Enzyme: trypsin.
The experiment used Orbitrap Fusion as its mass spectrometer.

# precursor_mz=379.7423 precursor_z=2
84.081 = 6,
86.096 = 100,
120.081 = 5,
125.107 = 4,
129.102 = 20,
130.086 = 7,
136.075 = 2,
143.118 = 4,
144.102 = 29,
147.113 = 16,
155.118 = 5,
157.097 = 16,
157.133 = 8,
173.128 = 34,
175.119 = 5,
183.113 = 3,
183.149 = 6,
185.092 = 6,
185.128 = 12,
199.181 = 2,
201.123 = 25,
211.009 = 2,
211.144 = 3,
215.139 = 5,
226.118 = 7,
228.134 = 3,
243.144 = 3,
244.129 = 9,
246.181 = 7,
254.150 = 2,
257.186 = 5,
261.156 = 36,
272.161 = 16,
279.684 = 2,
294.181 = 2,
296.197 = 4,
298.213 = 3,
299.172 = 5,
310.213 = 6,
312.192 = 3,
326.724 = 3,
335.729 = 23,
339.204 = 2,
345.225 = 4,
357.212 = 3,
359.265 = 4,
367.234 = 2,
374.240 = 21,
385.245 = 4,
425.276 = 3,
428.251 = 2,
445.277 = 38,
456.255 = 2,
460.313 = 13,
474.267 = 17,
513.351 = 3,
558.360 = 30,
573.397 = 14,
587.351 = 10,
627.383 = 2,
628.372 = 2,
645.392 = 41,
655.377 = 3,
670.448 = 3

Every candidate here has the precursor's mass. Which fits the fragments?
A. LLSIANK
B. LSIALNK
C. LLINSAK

B.

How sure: 0.99
Identified fragments:
- immonium L/I, 86.096
- y6, 645.392
- y4, 445.277
- y2, 261.156
- a2, 173.128
- y5, 558.360
- b2, 201.123
- y3, 374.240
- y1-H2O, 129.102
- int(SIA), 272.161
- y1, 147.113
- int(IA), 185.128
- y2-NH3, 244.129
- int(IA-CO), 157.133
- y1-NH3, 130.086
- immonium K-NH3, 84.081
- int(ALN), 299.172
- b3-H2O, 296.197
- b4, 385.245
- y2-H2O, 243.144
- b2-H2O, 183.113
- int(LN), 228.134
- int(IAL), 298.213
- y3-NH3, 357.212
- y6-H2O, 627.383
- int(SIA-H2O), 254.150
- y5^2+, 279.684
- y4-NH3, 428.251
- y6-NH3, 628.372
- b4-H2O, 367.234
Apparently also in the isolation window: SPLTLVK, charge 2, m/z 379.24; its peaks: b2 185.092, y2 246.181, y3 359.265, y4 460.313, y5 573.397, y6 670.448